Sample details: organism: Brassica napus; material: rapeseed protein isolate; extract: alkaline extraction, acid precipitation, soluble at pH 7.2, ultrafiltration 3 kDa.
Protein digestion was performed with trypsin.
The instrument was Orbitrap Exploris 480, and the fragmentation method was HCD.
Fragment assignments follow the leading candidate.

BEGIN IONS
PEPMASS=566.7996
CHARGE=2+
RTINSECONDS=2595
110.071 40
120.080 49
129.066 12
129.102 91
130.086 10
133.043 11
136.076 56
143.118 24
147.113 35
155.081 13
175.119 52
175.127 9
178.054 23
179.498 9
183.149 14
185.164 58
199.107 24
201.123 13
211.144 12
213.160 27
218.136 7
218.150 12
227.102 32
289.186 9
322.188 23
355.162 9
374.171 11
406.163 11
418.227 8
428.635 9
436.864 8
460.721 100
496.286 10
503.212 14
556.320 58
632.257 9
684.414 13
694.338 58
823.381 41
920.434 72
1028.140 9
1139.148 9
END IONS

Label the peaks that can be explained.
147.113 y1+
218.150 y2+
289.186 y3+
418.227 y4+
694.338 y6+
823.381 y7+
920.434 y8+
460.721 y8++
213.160 b2+
129.102 y1-H2O+
130.086 y1-NH3+
201.123 y2-NH3+
185.164 a2+
183.149 internal LP-CO
199.107 internal PE-CO
211.144 internal LP
227.102 internal PE
374.171 internal PEF
406.163 internal EFE
503.212 internal PEFE
632.257 internal PEFEE
120.080 Imm-F

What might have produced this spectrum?
1. VLPEFEEAAK, probability 0.99

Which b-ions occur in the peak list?
b2.

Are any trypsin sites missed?
None present.

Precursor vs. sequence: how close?
The error is +3.0 ppm relative to the theoretical m/z of 566.7979.